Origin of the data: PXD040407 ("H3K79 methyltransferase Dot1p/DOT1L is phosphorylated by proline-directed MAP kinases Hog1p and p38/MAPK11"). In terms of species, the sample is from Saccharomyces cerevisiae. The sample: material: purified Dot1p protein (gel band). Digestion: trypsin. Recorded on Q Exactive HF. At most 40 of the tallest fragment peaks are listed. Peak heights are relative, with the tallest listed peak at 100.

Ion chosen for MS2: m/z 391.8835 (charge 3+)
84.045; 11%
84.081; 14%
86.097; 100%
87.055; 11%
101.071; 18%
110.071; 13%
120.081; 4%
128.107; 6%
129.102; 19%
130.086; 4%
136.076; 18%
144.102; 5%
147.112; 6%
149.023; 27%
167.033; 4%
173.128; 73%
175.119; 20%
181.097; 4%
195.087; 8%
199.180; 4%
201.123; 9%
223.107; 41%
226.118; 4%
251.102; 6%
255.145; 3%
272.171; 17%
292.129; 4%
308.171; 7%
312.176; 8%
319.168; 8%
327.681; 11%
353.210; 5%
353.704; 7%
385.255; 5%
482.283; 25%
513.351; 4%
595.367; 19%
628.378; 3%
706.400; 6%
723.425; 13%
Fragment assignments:
- 84.045: Imm-Q-NH3
- 86.097: Imm-L/I
- 101.071: Imm-Q
- 110.071: Imm-H
- 136.076: Imm-Y
- 173.128: a2
- 175.119: y1
- 201.123: b2
- 223.107: int. SY-CO
- 251.102: int. SY
- 292.129: int. YQ
- 308.171: int. GLH
- 312.176: y2
- 353.704: y6-NH3++
- 482.283: y4
- 595.367: y5
- 706.400: y6-NH3
- 723.425: y6
Peptide: SLSYQLGLHR
Confidence in the match: 0.99
Elemental formula: C52H84N16O15
Calculated mass: 1172.6302 Da
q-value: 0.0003
From protein: Putative transcription factor SEF1 (SEF1, P34228)
Observed mass: 1172.629 Da